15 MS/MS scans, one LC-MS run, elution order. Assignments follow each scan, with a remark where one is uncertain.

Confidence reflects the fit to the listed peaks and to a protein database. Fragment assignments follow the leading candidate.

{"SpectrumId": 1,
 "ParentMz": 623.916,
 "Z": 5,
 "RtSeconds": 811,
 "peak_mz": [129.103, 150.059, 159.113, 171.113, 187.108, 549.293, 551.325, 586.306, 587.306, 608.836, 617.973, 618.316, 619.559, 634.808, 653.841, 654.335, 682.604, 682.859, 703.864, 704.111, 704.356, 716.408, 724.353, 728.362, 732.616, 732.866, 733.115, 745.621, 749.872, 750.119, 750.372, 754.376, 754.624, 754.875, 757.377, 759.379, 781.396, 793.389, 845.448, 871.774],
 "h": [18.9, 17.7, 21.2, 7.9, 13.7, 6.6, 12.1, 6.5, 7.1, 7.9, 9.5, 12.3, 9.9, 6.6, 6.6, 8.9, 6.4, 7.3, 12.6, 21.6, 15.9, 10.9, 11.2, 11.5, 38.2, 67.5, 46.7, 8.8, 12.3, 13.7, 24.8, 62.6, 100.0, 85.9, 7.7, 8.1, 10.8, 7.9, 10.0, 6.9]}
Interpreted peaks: -
Call: unknown

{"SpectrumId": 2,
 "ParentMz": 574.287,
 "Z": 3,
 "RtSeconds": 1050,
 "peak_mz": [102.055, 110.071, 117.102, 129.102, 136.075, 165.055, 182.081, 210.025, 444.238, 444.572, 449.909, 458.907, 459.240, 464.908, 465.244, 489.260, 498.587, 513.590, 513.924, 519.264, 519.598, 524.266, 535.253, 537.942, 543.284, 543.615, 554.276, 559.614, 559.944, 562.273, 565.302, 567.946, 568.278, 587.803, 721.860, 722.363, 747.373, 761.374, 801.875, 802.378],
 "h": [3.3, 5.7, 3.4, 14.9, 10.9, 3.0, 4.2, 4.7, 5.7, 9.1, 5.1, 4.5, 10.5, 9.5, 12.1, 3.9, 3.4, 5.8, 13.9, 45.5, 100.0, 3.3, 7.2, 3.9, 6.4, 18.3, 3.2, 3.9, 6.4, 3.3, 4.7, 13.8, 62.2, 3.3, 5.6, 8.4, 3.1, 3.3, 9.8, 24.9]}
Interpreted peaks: -
Call: none found

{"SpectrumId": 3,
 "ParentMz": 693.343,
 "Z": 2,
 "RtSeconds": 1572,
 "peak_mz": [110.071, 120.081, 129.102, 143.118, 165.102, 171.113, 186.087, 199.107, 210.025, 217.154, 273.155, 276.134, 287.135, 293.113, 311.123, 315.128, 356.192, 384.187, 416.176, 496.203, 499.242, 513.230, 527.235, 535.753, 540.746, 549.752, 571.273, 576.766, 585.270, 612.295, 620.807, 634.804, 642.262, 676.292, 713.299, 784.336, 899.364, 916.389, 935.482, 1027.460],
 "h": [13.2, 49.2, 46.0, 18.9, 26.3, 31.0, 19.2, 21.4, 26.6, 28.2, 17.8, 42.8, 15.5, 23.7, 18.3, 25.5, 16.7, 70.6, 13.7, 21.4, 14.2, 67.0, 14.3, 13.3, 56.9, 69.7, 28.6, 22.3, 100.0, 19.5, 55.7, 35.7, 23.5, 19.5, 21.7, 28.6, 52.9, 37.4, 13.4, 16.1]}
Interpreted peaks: -
Call: no confident match

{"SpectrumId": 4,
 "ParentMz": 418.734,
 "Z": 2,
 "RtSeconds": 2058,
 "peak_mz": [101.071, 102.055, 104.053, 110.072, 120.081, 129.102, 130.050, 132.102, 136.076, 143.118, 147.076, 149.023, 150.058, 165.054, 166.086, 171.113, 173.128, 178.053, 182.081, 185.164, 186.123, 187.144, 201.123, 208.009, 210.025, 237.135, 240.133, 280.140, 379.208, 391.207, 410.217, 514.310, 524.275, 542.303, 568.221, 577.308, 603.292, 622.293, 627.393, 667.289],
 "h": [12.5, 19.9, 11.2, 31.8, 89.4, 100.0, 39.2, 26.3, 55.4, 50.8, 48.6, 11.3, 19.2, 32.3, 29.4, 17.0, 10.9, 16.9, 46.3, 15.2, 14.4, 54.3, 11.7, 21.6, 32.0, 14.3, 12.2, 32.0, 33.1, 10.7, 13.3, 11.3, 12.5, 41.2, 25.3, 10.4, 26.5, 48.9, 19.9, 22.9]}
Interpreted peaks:
ion	m/z
y1	182.081
b5	542.303
b3-NH3	240.133
a5	514.310
precursor-NH3^2	410.217
imm E	102.055
imm Y	136.076
Call: KAGREIY (prob. 25%); or AAHVPTLQ (prob. 5%)

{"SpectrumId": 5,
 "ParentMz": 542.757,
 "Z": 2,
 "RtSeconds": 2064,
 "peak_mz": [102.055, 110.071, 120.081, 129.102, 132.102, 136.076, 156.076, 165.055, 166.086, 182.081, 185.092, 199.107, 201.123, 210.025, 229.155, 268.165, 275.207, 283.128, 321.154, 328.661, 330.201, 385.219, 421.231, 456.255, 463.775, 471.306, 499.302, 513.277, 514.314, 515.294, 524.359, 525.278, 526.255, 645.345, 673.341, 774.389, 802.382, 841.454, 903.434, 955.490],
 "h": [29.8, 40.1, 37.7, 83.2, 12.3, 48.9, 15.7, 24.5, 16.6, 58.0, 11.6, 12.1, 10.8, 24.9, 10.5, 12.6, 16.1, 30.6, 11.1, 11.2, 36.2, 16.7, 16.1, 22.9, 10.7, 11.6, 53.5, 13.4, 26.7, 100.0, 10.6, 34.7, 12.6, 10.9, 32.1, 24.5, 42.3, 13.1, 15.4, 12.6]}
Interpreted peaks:
ion	m/z
y1	182.081
y2	283.128
b6	673.341
b7	802.382
b8	903.434
b6-NH3^2	328.661
a6	645.345
a7	774.389
imm E	102.055
imm F	120.081
imm Y	136.076
Call: GFRSPQETY (prob. 80%)

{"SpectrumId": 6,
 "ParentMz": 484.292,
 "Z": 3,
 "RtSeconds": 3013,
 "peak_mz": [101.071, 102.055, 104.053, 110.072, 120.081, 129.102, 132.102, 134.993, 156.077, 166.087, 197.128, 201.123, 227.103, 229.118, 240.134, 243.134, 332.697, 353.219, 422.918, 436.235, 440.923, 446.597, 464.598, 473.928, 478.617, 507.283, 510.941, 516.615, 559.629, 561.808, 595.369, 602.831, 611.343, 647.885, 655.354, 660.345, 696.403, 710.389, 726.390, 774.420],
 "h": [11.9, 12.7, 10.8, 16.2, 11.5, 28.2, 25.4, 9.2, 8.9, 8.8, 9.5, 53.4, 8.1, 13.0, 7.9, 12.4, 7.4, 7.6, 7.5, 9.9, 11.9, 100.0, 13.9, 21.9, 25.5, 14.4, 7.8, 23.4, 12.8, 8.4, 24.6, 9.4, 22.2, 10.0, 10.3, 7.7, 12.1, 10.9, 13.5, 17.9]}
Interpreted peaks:
ion	m/z
y1	132.102
y13^2	647.885
b7	655.354
b8	726.390
y5-NH3	595.369
precursor-NH3^3	478.617
imm E	102.055
Call: RAEAGLGALPRRAL (prob. 85%)
Protein: Peroxisomal membrane protein 2 (PXMP2, Q9NR77); Position in protein: 9-22

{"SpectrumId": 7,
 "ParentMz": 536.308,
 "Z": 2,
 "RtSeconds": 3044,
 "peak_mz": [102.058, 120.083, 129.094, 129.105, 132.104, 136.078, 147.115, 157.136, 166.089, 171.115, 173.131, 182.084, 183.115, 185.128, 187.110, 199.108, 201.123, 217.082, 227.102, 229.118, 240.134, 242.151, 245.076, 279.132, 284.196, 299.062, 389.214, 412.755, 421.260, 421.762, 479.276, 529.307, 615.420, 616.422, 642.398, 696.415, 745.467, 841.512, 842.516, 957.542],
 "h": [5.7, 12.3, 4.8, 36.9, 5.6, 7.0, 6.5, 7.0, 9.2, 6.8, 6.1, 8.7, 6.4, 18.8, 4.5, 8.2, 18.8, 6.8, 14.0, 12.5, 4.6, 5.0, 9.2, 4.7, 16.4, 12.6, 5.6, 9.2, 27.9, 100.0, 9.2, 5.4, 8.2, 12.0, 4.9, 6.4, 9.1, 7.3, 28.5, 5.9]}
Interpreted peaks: -
Call: unknown

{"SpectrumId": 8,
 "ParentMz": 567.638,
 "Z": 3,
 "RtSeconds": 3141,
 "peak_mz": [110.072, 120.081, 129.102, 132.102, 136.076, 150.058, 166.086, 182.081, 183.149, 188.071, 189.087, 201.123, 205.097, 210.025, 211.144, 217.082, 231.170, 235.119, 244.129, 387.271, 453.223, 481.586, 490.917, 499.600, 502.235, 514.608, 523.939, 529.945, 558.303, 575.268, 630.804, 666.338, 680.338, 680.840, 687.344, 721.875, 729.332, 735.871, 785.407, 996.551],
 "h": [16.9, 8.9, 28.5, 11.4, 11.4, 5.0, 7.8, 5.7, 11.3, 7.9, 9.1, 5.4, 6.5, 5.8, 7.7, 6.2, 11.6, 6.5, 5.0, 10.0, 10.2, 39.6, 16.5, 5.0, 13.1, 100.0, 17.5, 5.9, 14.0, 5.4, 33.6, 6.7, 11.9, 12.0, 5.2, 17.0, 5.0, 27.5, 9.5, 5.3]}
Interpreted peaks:
ion	m/z
y1	132.102
y2	231.170
b8^2	502.235
b10^2	630.804
b12^2	735.871
b13^2	785.407
Call: SVREMREDEKPLVL (prob. 90%)
Protein: Probable N-acetyltransferase 14 (NAT14, Q8WUY8); Position in protein: 7-20

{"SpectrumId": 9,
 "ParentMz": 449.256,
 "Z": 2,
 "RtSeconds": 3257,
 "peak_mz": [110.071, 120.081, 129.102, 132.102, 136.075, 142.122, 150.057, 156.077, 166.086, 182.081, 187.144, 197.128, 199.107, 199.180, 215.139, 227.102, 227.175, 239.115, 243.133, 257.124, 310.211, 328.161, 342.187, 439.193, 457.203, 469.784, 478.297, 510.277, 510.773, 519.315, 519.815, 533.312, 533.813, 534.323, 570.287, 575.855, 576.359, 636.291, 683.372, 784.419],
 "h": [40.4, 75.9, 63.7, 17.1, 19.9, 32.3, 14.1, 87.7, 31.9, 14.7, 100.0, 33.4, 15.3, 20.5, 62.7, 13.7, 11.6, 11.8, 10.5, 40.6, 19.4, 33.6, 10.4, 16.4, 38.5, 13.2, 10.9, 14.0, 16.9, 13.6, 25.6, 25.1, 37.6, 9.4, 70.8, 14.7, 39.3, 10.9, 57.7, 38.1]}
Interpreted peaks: -
Call: no peptide assigned

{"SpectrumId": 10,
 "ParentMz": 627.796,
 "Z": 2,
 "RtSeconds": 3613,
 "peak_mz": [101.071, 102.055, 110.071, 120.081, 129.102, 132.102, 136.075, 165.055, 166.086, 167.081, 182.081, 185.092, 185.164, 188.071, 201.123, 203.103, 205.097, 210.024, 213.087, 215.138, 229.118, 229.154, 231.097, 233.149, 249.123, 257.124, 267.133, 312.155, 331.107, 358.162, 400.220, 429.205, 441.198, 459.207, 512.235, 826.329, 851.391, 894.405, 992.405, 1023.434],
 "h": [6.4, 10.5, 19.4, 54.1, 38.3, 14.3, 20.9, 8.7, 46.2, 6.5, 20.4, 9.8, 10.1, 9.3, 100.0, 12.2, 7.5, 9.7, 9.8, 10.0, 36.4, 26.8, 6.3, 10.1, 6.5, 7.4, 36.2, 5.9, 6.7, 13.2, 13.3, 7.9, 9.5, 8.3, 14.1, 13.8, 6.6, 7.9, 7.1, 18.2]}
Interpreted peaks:
ion	m/z
y1	166.086
y2	267.133
b2	229.118
b3	358.162
b4	459.207
y2-H2O	249.123
b4-H2O	441.198
b5-H2O	512.235
a2	201.123
TT-H2O internal	185.092
TT internal	203.103
ET-H2O internal	213.087
ET internal	231.097
QQ internal	257.124
TAQQ internal	429.205
imm Q	101.071
imm E	102.055
imm F	120.081
Call: DIETAQQTTTF (prob. 95%)
Protein: Guanine nucleotide-binding protein subunit beta-4 (GNB4, Q9HAV0); Position in protein: 170-180

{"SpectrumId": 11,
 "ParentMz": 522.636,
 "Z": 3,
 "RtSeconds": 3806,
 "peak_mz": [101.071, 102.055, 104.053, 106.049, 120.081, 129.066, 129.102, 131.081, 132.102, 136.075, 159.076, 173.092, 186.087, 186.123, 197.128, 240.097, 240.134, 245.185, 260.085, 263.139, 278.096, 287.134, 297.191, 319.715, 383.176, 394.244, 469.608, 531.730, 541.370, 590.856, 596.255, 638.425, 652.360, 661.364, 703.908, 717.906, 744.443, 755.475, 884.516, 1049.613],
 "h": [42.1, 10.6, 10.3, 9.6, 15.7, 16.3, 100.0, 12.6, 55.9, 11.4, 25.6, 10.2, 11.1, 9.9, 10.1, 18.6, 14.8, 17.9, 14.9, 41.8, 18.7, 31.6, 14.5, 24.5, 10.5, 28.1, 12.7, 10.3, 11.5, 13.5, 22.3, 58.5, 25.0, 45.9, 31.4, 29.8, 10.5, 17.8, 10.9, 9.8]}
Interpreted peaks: -
Call: unknown

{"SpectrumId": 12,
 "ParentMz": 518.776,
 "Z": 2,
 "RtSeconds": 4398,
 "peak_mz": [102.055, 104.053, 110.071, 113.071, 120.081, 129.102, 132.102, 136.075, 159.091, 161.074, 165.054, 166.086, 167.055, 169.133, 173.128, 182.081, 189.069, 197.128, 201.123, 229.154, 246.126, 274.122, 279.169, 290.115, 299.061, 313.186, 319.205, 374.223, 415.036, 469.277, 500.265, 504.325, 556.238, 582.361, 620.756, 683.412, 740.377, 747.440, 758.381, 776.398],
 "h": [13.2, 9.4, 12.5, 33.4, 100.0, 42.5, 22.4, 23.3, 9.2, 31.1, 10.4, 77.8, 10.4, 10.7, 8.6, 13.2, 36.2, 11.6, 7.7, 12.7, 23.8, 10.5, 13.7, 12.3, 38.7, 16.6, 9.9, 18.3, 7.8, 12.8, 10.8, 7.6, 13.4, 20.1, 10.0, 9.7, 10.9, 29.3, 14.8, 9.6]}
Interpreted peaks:
ion	m/z
y1	166.086
y2	279.169
y7	747.440
y7^2	374.223
b2	189.069
b3	290.115
b8	758.381
b8-H2O	740.377
a2	161.074
PSK internal	313.186
PSKGV internal	469.277
PSKGVL internal	582.361
imm M	104.053
imm F	120.081
Call: GMTPSKGVLF (prob. 80%)

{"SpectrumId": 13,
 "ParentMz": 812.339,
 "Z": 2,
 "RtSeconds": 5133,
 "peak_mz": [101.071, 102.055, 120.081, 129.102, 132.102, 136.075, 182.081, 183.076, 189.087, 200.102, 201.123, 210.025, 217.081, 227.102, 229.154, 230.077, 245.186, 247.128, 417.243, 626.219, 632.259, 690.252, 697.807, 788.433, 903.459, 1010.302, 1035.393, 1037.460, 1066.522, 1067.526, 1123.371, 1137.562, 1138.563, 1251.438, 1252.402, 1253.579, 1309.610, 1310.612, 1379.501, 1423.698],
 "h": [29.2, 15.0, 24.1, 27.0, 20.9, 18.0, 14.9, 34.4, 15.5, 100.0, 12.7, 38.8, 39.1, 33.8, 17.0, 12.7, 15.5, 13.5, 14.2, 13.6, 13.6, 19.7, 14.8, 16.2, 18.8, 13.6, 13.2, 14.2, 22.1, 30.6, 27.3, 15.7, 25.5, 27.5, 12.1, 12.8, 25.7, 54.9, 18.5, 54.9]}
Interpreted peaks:
ion	m/z
y1	132.102
y2	247.128
y12^2	697.807
b2	230.077
imm E	102.055
Call: NDPEMSSMEKDIDL (prob. 40%)

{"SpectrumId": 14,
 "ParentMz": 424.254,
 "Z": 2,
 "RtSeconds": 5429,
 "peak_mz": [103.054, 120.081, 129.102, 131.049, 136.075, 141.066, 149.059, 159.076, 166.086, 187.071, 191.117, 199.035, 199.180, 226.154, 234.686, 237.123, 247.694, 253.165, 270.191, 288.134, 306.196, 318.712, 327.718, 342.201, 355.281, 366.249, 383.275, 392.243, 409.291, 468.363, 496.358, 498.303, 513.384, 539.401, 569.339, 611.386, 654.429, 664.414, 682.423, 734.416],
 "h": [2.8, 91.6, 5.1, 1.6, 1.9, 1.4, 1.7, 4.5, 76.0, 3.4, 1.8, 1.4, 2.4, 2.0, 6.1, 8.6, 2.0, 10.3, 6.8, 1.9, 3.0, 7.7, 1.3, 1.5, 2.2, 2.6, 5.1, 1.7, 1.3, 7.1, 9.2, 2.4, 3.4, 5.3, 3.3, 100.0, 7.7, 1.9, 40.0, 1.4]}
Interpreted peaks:
ion	m/z
y1	166.086
y2	237.123
y6	734.416
b2	270.191
b3	383.275
b4	496.358
b5	611.386
b5^2	306.196
b6	682.423
b2-NH3	253.165
b3-NH3	366.249
b6-H2O	664.414
a3	355.281
a4	468.363
a6	654.429
DA-CO internal	159.076
DA internal	187.071
LID internal	342.201
RLID internal	498.303
imm F	120.081
Call: IRLIDAF (prob. 95%)
Protein: WD repeat-containing protein 82 (WDR82, Q6UXN9); Position in protein: 218-224

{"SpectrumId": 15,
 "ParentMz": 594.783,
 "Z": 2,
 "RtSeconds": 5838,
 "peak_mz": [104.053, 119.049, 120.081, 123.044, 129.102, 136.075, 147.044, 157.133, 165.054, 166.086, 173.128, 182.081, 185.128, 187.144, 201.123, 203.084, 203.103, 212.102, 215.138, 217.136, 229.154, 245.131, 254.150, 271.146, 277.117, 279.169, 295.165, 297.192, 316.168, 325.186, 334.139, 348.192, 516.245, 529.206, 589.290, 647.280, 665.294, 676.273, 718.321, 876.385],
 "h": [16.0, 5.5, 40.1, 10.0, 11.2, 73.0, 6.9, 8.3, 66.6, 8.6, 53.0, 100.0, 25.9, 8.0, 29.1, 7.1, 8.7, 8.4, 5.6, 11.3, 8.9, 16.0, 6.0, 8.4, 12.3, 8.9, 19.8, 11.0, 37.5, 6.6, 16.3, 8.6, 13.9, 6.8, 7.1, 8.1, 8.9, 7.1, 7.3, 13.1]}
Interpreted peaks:
ion	m/z
y1	182.081
y2	295.165
b2	201.123
b3	348.192
b6	665.294
b5-H2O	516.245
b6-H2O	647.280
b7-H2O	718.321
b9-H2O	876.385
a2	173.128
TI-CO internal	187.144
MA internal	203.084
TI internal	215.138
FE internal	277.117
FEG internal	334.139
imm M	104.053
imm F	120.081
imm Y	136.075
Call: SLFEGMAGTIY (prob. 98%)
Protein: Glutathione S-transferase LANCL1 (LANCL1, O43813); Position in protein: 371-381

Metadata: In terms of species, the sample is from Homo sapiens. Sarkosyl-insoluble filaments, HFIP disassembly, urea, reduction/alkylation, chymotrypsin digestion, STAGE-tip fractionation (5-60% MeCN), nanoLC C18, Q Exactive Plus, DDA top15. Sample conditions: material: prefrontal cortex, sarkosyl-insoluble filament extract; clinical group: FTLD-TDP type C; extract: sarkosyl-insoluble, chymotrypsin digest; fraction: 1. Digestion protease: chymotrypsin. Fragment spectra were generated by HCD and measured on Q Exactive Plus.